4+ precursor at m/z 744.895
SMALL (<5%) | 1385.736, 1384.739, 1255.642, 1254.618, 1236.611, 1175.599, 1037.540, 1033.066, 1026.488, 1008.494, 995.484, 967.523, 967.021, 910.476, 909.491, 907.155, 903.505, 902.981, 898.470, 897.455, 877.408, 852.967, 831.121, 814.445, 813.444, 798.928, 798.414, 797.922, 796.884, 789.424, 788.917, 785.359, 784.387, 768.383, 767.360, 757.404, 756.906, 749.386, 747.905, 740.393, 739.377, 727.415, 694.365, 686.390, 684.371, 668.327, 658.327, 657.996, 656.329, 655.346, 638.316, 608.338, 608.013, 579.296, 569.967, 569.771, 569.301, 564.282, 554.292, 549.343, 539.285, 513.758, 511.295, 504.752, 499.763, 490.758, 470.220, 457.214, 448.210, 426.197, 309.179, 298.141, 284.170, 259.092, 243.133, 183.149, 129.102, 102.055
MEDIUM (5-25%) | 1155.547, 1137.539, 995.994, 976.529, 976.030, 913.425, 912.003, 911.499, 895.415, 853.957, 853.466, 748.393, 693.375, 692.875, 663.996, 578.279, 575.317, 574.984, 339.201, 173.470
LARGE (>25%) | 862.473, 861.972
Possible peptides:
  EETKPAEQIEVPIQPLHQGNLNNLHK (confidence 0.99)
Modifications: none
Calculated mass: 2975.5465 Da
Explained intensity: 80%
Identified fragments:
- 862.47: y15 2+ M+1
- 861.97: y15 2+
- 912.00: y16 2+ M+1
- 575.32: y15 3+ M+1
- 693.38: y12 2+ M+1
- 976.53: y17 2+ M+1
- 895.42: b8-H2O
- 913.43: b8
- 574.98: y15 3+
- 911.50: y16 2+
- 748.39: y13-NH3 2+
- 692.88: y12 2+
- 853.47: y15-NH3 2+
- 976.03: y17 2+
- 1155.55: b10
- 339.20: internal PIQ
- 578.28: b10 2+
- 1137.54: b10-H2O
- 1008.49: b9-H2O
- 757.40: y13 2+ M+1
- 767.36: b7-H2O
- 513.76: b9 2+
- 967.52: y17-NH3 2+
- 909.49: y8
- 668.33: internal PAEQIE
- 756.91: y13 2+
- 457.21: b8 2+
- 1385.74: y12 M+1
- 638.32: b6-H2O
- 504.75: b9-H2O 2+
- 426.20: internal PAEQ
- 813.44: y14 2+
- 129.10: y1-H2O
- 448.21: b8-H2O 2+
- 539.29: internal PAEQI
- 470.22: b4-H2O
- 1254.62: b11
- 656.33: b6
- 1384.74: y12
- 284.17: y2
- 684.37: y12-NH3 2+
- 785.36: b7
- 569.77: b10-NH3 2+
- 1236.61: b11-H2O
- 1037.54: y9
- 511.30: y4
- 967.02: y17-H2O 2+
- 898.47: b24 3+
- 259.09: b2
- 902.98: y16-NH3 2+
- 740.39: precursor-H2O 4+
- 243.13: internal IE
- 102.06: a1
- 608.01: y16 3+
- 579.30: y10-NH3 2+
- 298.14: internal PAE

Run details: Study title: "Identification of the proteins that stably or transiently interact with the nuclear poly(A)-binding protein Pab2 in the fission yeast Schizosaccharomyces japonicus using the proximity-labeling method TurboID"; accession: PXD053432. Material from Schizosaccharomyces japonicus was analysed. Recorded for this sample: material: vegetative cells; genotype: Pab2-TurboID fusion; treatment: bait: Pab2-TurboID proximity labeling; extract: streptavidin enrichment of biotinylated proteins. Digest: trypsin. The instrument was Orbitrap Fusion, and the fragmentation method was HCD.